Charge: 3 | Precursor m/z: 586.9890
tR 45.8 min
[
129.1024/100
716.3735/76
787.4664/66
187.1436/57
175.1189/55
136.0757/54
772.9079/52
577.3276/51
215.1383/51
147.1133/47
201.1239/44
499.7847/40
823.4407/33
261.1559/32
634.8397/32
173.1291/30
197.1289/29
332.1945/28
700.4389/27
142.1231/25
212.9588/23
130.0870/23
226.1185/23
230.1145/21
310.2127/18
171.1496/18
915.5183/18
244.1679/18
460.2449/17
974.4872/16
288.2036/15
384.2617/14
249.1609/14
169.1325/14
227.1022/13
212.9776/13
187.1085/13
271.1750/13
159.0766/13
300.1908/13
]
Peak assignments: y1-H2O+ = 129.10 | y1-NH3+ = 130.09 | Imm-Y = 136.08 | y1+ = 147.11 | a2+ = 187.14 | b2-H2O+ = 197.13 | b2+ = 215.14 | y2+ = 261.16 | b3-H2O+ = 310.21 | y3+ = 332.19 | y11++ = 577.33 | y12++ = 634.84 | y13++ = 716.37 | y14++ = 772.91 | y15++ = 823.44
Best match: LTIYDARPNVNAVANK
Confidence: confident, 99%
PTMs: none | Explained intensity: 54% | Backbone bonds with an ion: 8 of 15 | Protein match: Myotubularin (MTM1, A6QLT4) | Protein's organism: Bos taurus

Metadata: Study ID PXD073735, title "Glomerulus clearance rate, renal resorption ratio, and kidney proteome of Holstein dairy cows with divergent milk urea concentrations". Derived from Bos taurus. Experimental condition: strain: German Holstein; material: kidney cortex and medulla; medium: total mixed ration, 15% crude protein. Enzyme: trypsin. The measurements were made on Q Exactive HF.